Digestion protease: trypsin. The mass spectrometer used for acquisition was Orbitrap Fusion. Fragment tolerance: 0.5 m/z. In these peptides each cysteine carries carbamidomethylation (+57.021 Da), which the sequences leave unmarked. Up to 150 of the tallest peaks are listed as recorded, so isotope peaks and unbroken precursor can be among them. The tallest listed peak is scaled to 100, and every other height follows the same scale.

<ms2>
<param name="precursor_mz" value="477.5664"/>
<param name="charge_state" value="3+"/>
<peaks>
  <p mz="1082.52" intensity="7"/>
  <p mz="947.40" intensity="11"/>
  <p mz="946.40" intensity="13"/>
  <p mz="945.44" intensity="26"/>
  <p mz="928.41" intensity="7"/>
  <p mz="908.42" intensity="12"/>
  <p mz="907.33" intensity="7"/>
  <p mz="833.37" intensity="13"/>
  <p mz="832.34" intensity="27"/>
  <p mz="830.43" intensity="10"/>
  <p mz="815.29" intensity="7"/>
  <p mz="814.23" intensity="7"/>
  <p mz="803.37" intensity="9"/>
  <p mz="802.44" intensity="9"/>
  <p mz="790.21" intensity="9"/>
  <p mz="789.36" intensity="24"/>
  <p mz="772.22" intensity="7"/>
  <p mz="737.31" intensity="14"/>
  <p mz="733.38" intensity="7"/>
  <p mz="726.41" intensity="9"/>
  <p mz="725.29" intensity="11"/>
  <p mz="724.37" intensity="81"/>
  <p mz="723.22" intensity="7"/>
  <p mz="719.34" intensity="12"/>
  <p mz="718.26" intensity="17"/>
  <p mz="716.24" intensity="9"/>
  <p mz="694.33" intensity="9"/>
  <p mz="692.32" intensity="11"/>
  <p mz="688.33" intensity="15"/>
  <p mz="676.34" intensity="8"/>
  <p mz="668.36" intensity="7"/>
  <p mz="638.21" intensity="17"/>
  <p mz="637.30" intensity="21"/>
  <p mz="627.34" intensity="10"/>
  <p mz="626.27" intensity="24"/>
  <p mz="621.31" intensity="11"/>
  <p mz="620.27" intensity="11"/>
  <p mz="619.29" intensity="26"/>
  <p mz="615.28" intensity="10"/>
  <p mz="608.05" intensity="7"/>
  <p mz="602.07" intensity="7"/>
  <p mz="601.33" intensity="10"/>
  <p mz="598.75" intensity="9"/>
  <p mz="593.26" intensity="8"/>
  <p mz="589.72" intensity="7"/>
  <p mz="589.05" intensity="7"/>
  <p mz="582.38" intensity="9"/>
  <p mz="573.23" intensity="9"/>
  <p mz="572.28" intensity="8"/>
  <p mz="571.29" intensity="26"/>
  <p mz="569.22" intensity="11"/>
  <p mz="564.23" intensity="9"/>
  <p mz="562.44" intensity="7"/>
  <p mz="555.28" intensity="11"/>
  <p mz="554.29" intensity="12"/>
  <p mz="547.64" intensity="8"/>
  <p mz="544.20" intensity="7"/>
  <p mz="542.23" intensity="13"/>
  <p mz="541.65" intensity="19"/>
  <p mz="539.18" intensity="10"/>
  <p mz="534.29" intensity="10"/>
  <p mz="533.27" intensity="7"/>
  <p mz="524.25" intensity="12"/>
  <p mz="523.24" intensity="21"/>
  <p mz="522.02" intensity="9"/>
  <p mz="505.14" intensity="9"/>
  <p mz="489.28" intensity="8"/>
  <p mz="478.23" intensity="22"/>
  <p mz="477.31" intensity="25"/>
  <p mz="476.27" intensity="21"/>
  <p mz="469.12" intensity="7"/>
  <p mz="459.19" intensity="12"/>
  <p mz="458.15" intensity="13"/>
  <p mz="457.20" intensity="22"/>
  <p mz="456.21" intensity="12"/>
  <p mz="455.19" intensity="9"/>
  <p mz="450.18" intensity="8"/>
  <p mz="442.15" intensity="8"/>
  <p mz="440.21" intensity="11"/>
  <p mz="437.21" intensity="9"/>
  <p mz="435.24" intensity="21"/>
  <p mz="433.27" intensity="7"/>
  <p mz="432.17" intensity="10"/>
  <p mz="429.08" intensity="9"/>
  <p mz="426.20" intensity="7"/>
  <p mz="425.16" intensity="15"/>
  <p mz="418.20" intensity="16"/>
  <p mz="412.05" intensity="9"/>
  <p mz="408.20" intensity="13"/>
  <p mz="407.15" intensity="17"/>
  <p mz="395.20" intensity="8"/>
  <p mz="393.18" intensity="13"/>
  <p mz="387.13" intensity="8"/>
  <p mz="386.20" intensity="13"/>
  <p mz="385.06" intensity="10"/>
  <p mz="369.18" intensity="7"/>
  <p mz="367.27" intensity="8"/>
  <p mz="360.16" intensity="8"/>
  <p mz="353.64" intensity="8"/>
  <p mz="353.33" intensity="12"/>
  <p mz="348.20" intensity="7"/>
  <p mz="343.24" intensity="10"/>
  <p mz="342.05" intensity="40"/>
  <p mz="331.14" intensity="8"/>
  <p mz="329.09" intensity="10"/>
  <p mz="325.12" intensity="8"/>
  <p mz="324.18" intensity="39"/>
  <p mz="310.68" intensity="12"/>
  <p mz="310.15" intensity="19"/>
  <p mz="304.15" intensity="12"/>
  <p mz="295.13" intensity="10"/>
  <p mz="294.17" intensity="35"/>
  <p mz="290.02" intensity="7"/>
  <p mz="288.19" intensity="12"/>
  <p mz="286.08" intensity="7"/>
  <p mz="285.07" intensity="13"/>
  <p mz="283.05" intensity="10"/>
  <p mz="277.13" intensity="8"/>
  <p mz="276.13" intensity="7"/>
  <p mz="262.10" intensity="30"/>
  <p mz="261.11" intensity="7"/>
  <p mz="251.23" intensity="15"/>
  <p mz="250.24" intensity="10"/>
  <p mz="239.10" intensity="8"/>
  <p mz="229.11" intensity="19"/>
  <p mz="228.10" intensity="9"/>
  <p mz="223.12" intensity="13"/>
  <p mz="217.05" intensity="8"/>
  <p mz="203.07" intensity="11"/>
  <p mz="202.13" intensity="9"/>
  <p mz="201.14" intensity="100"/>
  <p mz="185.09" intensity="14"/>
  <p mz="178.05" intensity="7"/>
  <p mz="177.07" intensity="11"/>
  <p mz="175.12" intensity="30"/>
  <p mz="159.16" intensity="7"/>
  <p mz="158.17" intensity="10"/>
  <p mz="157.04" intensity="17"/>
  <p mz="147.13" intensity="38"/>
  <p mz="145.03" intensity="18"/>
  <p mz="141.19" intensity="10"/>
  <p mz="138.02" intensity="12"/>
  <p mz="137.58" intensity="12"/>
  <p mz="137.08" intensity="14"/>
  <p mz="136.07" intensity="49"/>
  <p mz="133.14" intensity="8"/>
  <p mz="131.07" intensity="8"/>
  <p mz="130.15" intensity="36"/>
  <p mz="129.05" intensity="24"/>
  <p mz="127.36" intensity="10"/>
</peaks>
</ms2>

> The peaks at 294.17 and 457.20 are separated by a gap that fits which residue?
The distance between the peaks is 163.03, which fits the residue mass of tyrosine (Y), 163.06.

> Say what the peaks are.
mz,ion
147.13,y1
294.17,y2
457.20,y3
571.29,y4
718.26,y5
832.34,y6
945.44,y7
1082.52,y8
615.28,y9 2+
145.03,b2
175.12,b4 2+
569.22,b10 2+
129.05,y1-H2O
276.13,y2-H2O
277.13,y2-NH3
440.21,y3-NH3
928.41,y7-NH3
331.14,b4-H2O
136.07,imm. Y
572.28,y4 13C
833.37,y6 13C
946.40,y7 13C

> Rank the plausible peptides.
GSGFHLNFNYFK [99%]